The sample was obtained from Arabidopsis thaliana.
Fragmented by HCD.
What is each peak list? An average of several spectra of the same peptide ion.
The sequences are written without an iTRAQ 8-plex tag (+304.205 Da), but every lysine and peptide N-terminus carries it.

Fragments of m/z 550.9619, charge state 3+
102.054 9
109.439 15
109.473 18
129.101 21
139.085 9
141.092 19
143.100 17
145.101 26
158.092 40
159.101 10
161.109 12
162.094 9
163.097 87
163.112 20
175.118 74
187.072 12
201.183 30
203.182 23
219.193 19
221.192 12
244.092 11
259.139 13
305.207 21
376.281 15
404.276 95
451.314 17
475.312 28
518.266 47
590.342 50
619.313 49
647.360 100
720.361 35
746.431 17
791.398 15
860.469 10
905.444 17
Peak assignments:
y1	175.12
y5	518.27
y6	619.31
y7	720.36
y8	791.40
y9	905.44
b1	404.28
b2	475.31
b3	590.34
b4	647.36
b5	746.43
b6	860.47
y1-NH3	158.09
y2-NH3	259.14
a1	376.28
AD internal	187.07
ADG internal	244.09
tag ion	305.21
Interpretation: VADGVNATTGNATR
P(correct): 99%
Competing matches: -
Mods: only the fixed ones
Monoisotopic mass: 1649.8640 Da
Taxon: Arabidopsis thaliana